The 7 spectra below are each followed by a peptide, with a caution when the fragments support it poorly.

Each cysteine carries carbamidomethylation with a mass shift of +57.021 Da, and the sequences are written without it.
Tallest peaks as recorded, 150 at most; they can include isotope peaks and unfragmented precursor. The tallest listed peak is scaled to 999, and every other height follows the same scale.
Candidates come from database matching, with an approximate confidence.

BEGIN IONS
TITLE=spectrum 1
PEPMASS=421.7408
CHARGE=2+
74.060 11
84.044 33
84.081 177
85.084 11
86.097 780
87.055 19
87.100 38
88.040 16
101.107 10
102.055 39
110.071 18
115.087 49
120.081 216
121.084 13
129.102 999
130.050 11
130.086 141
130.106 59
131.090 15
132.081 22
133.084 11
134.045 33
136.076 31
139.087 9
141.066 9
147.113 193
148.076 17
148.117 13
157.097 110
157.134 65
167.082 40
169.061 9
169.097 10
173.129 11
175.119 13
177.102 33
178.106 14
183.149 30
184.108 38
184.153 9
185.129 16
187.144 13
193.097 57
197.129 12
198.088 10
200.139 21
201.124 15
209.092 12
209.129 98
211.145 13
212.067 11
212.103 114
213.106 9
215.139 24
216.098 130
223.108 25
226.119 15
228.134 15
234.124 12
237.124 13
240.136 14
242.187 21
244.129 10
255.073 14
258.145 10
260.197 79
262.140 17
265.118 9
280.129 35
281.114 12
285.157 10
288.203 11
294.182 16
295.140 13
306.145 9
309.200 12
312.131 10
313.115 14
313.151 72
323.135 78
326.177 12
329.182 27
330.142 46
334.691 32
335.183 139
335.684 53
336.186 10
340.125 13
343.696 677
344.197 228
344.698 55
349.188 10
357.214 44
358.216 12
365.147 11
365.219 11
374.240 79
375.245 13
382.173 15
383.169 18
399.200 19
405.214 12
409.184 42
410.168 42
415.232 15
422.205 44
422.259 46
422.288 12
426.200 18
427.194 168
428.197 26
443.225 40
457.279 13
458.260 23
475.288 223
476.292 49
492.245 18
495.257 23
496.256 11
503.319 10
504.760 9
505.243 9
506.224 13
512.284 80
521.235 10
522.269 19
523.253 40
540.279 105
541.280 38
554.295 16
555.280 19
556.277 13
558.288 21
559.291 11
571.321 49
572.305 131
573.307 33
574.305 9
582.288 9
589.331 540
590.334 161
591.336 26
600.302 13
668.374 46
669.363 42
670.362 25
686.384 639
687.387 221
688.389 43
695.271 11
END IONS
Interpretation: [+42.0106]-LPNTNLK isolated at M+1 - 90%
Mods: acetylation on the N-terminus; Formula: C37H64N10O12; Intensity explained: 77%; Bond coverage: 6 of 6; Precursor neutral mass: 841.467 Da (M+1 peak)
Assigned peaks: y1 = 147.113; y2 = 260.197; y3 = 374.240; y4 = 475.288; y5 = 589.331; y6 = 686.384; y6^2 = 343.696; b5 = 582.288; y1-H2O = 129.102; y1-NH3 = 130.086; y2-H2O = 242.187; y3-NH3 = 357.214; y4-H2O = 457.279; y4-NH3 = 458.260; y5-H2O = 571.321; y5-NH3 = 572.305; y6-H2O = 668.374; y6-NH3 = 669.363; y6-H2O^2 = 334.691; y6-NH3^2 = 335.183; b3-H2O = 349.188; a5 = 554.295; int(PN-CO) = 184.108; int(NT-H2O) = 198.088; int(NL-CO) = 200.139; int(PN) = 212.103; int(NT) = 216.098; int(NL) = 228.134; int(PNT-H2O) = 295.140; int(NTN-H2O) = 312.131; int(PNT) = 313.151; int(TNL) = 329.182; int(NTN) = 330.142; int(PNTN) = 427.194; int(NTNL) = 443.225; int(PNTNL) = 540.279; imm T = 74.060; imm K-NH3 = 84.081; imm L/I = 86.097; imm N = 87.055; imm K = 101.107; imm K-NH3 isotope = 85.084; imm L/I isotope = 87.100; y1-H2O isotope = 130.106; y1-NH3 isotope = 131.090; y1 isotope = 148.117; int(PN) isotope = 213.106; y6-NH3^2 isotope = 335.684; y6-NH3^2 2nd isotope = 336.186; y6^2 isotope = 344.197; y6^2 2nd isotope = 344.698; y3-NH3 isotope = 358.216; y3 isotope = 375.245; int(PNTN) isotope = 428.197; y4 isotope = 476.292; int(PNTNL) isotope = 541.280; y5-NH3 isotope = 573.307; y5-NH3 2nd isotope = 574.305; y5 isotope = 590.334; y5 2nd isotope = 591.336; y6-NH3 isotope = 670.362; y6 isotope = 687.387; y6 2nd isotope = 688.389

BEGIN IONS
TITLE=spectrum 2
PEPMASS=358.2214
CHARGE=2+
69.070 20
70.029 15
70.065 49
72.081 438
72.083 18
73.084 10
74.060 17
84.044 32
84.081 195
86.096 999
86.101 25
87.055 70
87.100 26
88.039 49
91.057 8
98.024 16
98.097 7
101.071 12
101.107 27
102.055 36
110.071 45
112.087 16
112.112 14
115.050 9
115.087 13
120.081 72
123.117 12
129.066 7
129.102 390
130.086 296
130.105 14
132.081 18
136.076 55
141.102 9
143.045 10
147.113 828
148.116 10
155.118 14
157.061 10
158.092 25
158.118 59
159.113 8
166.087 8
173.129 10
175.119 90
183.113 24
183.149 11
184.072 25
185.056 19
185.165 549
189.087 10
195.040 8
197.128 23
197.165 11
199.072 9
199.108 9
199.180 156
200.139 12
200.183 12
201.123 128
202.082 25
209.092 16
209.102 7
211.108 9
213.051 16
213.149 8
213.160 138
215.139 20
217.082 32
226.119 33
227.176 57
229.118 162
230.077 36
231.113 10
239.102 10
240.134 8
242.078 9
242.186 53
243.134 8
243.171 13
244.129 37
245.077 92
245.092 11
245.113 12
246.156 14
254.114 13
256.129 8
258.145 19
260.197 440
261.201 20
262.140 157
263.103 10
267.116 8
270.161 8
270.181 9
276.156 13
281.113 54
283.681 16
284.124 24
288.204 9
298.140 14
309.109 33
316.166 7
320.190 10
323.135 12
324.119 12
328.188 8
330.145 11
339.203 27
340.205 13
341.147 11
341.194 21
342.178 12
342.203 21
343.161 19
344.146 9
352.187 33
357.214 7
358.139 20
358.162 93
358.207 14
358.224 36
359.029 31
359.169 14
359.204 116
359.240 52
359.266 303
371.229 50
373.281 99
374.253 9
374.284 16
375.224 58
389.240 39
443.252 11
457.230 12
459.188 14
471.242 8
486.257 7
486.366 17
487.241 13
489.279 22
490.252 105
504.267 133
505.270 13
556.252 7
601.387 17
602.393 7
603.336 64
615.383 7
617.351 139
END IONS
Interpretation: GGN[+0.9840]LLLK - 99%
Mods: deamidation on N3; Formula: C32H58N8O10; Error: +0.9 ppm; Intensity explained: 43%; Bond coverage: 5 of 6; Precursor neutral mass: 714.428 Da
Assigned peaks: y1 = 147.113; y2 = 260.197; y3 = 373.281; y4 = 486.366; y5 = 601.387; b2 = 115.050; b3 = 230.077; b4 = 343.161; y1-H2O = 129.102; y1-NH3 = 130.086; y2-H2O = 242.186; y2-NH3 = 243.171; b3-NH3 = 213.051; a2 = 87.055; a3 = 202.082; precursor^2 = 358.224; int(N[+0.9840]LL) = 342.203; imm K-NH3 = 84.081; imm L/I = 86.096; imm K = 101.107; imm L/I isotope = 87.100; y1-H2O isotope = 130.105; y1 isotope = 148.116; y2 isotope = 261.201; y3 isotope = 374.284; y5 isotope = 602.393

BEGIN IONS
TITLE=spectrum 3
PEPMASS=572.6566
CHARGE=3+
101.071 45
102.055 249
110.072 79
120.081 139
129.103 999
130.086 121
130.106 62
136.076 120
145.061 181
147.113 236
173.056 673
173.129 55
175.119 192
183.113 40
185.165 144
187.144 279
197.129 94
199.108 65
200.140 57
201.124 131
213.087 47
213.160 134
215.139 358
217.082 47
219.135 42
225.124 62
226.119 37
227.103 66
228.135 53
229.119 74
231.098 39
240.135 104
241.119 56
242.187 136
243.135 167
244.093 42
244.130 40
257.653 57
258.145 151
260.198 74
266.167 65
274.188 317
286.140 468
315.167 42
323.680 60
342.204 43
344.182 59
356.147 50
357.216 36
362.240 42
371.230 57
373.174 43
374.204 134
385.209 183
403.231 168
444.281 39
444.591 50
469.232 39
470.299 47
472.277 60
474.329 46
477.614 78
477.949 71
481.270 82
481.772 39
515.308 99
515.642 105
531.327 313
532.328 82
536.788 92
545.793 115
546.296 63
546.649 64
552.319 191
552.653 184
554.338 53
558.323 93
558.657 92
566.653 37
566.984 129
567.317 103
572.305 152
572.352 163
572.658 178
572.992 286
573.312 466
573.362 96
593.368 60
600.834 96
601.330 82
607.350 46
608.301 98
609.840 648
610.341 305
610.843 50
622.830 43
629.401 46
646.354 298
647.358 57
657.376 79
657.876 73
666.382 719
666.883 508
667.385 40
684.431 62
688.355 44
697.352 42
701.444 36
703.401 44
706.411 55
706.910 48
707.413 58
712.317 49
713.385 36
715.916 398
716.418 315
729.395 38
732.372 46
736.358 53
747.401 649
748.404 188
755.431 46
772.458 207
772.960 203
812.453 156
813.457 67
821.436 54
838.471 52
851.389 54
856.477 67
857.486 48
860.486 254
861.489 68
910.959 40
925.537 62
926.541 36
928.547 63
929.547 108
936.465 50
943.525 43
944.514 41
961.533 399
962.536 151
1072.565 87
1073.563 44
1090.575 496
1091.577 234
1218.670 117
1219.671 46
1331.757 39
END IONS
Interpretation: [+42.0106]-ELVLKETLTDKEVR isolated at M+1 - 99%
Mods: acetylation on the N-terminus; Formula: C75H131N19O26; Intensity explained: 59%; Bond coverage: 13 of 13; Precursor neutral mass: 1714.948 Da (M+1 peak)
Assigned peaks: y1 = 175.119; y2 = 274.188; y3 = 403.231; y4 = 531.327; y4^2 = 266.167; y5 = 646.354; y5^2 = 323.680; y6 = 747.401; y6^2 = 374.204; y7 = 860.486; y8 = 961.533; y8^2 = 481.270; y9 = 1090.575; y9^2 = 545.793; y10 = 1218.670; y10^2 = 609.840; y11 = 1331.757; y11^2 = 666.382; y11^3 = 444.591; y12^2 = 715.916; y12^3 = 477.614; y13^2 = 772.458; y13^3 = 515.308; y4-NH3^2 = 257.653; y5-NH3^2 = 315.167; y6-H2O = 729.395; y8-H2O = 943.525; y8-NH3 = 944.514; y9-H2O = 1072.565; y9-H2O^2 = 536.788; y10-H2O^2 = 600.834; y11-H2O^2 = 657.376; precursor-NH3^3 = 566.653; int(LV-CO) = 185.165; int(TL-CO) = 187.144; int(TL-H2O) = 197.129; int(EV-CO) = 201.124; int(ET-H2O) = 213.087; int(LV) = 213.160; int(TL) = 215.139; int(TD) = 217.082; int(EV) = 229.119; int(ET) = 231.098; int(KE-H2O) = 240.135; int(LK) = 242.187; int(DK) = 244.130; int(KE) = 258.145; int(ETL) = 344.182; int(KEV) = 357.216; int(LKE) = 371.230; int(DKE) = 373.174; int(VLKE) = 470.299; int(LKET) = 472.277; imm E = 102.055; y12^3 isotope = 477.949; y8^2 isotope = 481.772; y13^3 isotope = 515.642; y4 isotope = 532.328; y9^2 isotope = 546.296; precursor-NH3^3 isotope = 566.984; precursor-NH3^3 2nd isotope = 567.317; y10-H2O^2 isotope = 601.330; y10^2 isotope = 610.341; y10^2 2nd isotope = 610.843; y5 isotope = 647.358; y11-H2O^2 isotope = 657.876; y11^2 isotope = 666.883; y11^2 2nd isotope = 667.385; y12^2 isotope = 716.418; y6 isotope = 748.404; y13^2 isotope = 772.960; y7 isotope = 861.489; y8 isotope = 962.536; y9-H2O isotope = 1073.563; y9 isotope = 1091.577; y10 isotope = 1219.671

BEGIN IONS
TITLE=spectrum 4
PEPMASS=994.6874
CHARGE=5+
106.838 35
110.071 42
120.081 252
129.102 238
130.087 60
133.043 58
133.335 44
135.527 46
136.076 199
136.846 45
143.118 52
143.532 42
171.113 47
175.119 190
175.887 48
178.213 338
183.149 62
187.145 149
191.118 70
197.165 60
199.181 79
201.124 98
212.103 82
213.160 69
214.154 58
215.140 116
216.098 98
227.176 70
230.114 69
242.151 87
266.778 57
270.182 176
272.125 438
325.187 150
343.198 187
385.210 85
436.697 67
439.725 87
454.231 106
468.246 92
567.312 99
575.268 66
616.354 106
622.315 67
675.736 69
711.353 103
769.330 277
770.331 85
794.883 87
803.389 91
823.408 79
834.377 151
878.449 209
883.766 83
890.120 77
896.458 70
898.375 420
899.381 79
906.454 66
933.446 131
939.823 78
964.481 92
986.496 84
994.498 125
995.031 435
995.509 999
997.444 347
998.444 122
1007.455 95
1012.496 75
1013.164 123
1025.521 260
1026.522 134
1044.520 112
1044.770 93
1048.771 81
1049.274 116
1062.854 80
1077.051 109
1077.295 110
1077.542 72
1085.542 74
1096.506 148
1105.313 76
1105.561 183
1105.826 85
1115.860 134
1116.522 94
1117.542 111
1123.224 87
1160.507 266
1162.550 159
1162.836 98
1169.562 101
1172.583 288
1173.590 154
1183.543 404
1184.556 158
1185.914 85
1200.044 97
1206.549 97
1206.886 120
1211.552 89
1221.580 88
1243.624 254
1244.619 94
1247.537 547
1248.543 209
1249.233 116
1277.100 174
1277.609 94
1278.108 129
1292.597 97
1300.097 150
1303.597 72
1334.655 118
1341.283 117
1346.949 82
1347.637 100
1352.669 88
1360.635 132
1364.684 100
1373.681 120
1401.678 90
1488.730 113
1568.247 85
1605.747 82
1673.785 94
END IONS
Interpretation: no reliable match
Precursor neutral mass: 4968.401 Da

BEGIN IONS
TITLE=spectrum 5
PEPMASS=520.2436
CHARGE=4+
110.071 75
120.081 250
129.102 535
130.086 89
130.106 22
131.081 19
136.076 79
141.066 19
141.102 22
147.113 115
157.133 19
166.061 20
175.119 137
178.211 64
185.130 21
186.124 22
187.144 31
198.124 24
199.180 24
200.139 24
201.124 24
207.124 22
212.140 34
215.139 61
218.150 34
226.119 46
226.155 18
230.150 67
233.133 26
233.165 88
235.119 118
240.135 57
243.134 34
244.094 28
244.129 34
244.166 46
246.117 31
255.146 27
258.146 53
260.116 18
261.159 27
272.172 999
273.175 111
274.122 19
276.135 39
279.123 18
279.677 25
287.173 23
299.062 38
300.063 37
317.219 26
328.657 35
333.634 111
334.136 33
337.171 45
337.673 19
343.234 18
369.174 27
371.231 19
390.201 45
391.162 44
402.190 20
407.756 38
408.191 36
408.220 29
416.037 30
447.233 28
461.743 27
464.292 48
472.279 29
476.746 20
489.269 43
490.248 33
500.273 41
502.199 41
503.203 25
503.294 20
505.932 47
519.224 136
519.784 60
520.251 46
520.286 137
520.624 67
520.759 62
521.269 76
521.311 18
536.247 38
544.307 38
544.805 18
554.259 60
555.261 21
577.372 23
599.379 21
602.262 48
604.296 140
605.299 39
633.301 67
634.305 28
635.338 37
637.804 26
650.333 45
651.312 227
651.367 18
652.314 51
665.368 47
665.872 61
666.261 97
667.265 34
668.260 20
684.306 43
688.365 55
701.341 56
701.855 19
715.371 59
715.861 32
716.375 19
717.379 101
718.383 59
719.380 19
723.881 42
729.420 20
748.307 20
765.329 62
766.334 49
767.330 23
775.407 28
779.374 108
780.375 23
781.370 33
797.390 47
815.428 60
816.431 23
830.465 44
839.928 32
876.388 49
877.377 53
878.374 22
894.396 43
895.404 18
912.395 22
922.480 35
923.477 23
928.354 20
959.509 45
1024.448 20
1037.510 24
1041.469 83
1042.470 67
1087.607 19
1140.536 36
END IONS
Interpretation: KDM[+15.9949]QM[+15.9949]VFQDPHTSLDPR isolated at M+1 - 99%
Mods: oxidation on M3 and oxidation on M5; Formula: C87H137N25O30S2; Intensity explained: 34%; Bond coverage: 11 of 16; Precursor neutral mass: 2076.945 Da (M+1 peak)
Assigned peaks: y1 = 175.119; y2 = 272.172; y6 = 688.365; y8 = 922.480; y8^2 = 461.743; y9 = 1037.510; b2 = 244.129; b3 = 391.162; b4^2 = 260.116; b5 = 666.261; b5^2 = 333.634; b6 = 765.329; b7 = 912.395; y2-NH3 = 255.146; b2-H2O = 226.119; b4-NH3 = 502.199; b5-CH4SO = 602.262; b6-NH3 = 748.307; b7-H2O = 894.396; int(PHTSLD) = 651.312; imm H = 110.071; imm F = 120.081; y2 isotope = 273.175; b5^2 isotope = 334.136; b4-NH3 isotope = 503.203; int(PHTSLD) isotope = 652.314; b5 isotope = 667.265; b5 2nd isotope = 668.260; b6 isotope = 766.334; b6 2nd isotope = 767.330; b7-H2O isotope = 895.404; y8 isotope = 923.477

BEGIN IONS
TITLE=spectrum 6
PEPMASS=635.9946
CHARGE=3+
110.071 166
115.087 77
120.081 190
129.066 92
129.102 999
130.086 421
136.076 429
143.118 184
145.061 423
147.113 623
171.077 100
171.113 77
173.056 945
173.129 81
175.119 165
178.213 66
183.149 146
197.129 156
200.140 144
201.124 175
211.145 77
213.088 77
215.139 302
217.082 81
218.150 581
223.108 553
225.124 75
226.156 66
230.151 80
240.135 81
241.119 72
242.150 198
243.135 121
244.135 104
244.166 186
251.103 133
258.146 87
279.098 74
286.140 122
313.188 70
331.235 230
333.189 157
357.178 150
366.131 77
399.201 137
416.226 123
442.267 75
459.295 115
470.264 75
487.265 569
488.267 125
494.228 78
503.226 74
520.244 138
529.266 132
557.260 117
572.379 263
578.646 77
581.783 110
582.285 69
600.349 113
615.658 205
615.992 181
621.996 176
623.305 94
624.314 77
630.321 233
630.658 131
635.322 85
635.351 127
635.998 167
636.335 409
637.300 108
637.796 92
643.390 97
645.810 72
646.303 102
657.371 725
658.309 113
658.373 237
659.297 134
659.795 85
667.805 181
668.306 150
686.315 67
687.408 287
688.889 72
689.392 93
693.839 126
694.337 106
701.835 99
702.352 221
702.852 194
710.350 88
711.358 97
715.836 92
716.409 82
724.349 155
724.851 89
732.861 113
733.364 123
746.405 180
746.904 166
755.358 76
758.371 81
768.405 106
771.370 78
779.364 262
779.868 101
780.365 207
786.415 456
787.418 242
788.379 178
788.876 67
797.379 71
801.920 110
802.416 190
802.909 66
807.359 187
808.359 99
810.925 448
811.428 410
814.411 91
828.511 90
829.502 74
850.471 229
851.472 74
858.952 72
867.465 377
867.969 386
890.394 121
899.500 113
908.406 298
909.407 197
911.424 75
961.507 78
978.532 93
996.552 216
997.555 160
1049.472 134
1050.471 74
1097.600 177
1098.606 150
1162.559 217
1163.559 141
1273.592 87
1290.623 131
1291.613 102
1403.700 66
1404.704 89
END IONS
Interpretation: [+42.0106]-ELEDRKNQYDIQIAK isolated at M+1 - 98%
Mods: acetylation on the N-terminus; Formula: C82H133N23O29; Intensity explained: 33%; Bond coverage: 12 of 14; Precursor neutral mass: 1904.962 Da (M+1 peak)
Assigned peaks: y1 = 147.113; y2 = 218.150; y3 = 331.235; y4 = 459.295; y4^2 = 230.151; y5 = 572.379; y6 = 687.408; y7 = 850.471; y8 = 978.532; y11^2 = 688.889; y12^2 = 746.405; y13^2 = 810.925; y14^2 = 867.465; y14^3 = 578.646; y1-H2O = 129.102; y1-NH3 = 130.086; y2-H2O = 200.140; y2-NH3 = 201.124; y4-NH3 = 442.267; y8-NH3 = 961.507; y13-H2O^2 = 801.920; y13-NH3^2 = 802.416; y14-NH3^2 = 858.952; b10-H2O^2 = 658.309; b12-NH3^2 = 779.364; int(QIA) = 313.188; int(DIQ) = 357.178; int(DIQI) = 470.264; int(QYDI) = 520.244; imm Y = 136.076; y11^2 isotope = 689.392; y12^2 isotope = 746.904; b12-NH3^2 isotope = 779.868; y13-NH3^2 isotope = 802.909; y13^2 isotope = 811.428; y7 isotope = 851.472; y14^2 isotope = 867.969

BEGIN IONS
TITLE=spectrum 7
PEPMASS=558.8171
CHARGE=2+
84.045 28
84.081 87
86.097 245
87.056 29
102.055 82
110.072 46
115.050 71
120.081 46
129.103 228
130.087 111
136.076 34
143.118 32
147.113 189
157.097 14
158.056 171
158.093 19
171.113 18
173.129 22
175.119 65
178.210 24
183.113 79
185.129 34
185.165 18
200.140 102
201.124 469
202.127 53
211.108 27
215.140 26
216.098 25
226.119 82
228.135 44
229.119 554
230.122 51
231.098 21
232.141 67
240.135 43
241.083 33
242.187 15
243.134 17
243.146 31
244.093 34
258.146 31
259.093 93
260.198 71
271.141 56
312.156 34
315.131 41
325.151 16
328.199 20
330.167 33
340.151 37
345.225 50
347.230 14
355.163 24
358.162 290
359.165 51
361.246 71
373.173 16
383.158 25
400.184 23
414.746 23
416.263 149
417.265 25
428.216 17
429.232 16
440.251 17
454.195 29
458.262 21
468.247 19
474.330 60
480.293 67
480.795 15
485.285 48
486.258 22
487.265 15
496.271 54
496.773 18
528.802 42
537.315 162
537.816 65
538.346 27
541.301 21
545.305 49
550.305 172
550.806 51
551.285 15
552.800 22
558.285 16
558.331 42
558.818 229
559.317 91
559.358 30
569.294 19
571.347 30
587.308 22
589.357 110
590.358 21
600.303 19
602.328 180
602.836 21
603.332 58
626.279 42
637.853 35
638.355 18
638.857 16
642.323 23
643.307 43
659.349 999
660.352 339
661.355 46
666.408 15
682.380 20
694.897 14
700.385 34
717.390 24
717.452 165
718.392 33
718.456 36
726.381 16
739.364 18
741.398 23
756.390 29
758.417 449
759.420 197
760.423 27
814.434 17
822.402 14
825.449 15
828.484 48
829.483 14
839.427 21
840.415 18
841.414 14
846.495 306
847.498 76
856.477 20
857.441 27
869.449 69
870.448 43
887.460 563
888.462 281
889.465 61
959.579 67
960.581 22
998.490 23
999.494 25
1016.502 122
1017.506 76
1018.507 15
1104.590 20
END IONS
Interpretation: [+42.0106]-N[+0.9840]IEKDITLK - 90%
Mods: acetylation on the N-terminus and deamidation on N1; Formula: C49H85N11O18; Error: +11.0 ppm; Intensity explained: 24%; Bond coverage: 8 of 8; Precursor neutral mass: 1115.620 Da
Assigned peaks: y1 = 147.113; y2 = 260.198; y3 = 361.246; y4 = 474.330; y5 = 589.357; y6 = 717.452; y7 = 846.495; y8 = 959.579; y8^2 = 480.293; y1-H2O = 129.103; y1-NH3 = 130.087; y2-H2O = 242.187; y5-H2O = 571.347; y7-H2O = 828.484; y7-H2O^2 = 414.746; a2 = 243.134; precursor^2 = 558.818; int(DIT-H2O) = 312.156; int(DIT) = 330.167; int(EKD-H2O) = 355.163; int(EKD) = 373.173; int(KDIT) = 458.262; int(IEKD) = 486.258; imm E-H2O = 84.045; imm K-NH3 = 84.081; imm L/I = 86.097; imm E = 102.055; y8^2 isotope = 480.795; int(IEKD) isotope = 487.265; precursor^2 isotope = 559.317; y5 isotope = 590.358; y6 isotope = 718.456; y7-H2O isotope = 829.483; y7 isotope = 847.498; y8 isotope = 960.581

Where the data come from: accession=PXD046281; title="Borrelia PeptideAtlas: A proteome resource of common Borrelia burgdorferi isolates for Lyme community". Origin (species): Borreliella burgdorferi. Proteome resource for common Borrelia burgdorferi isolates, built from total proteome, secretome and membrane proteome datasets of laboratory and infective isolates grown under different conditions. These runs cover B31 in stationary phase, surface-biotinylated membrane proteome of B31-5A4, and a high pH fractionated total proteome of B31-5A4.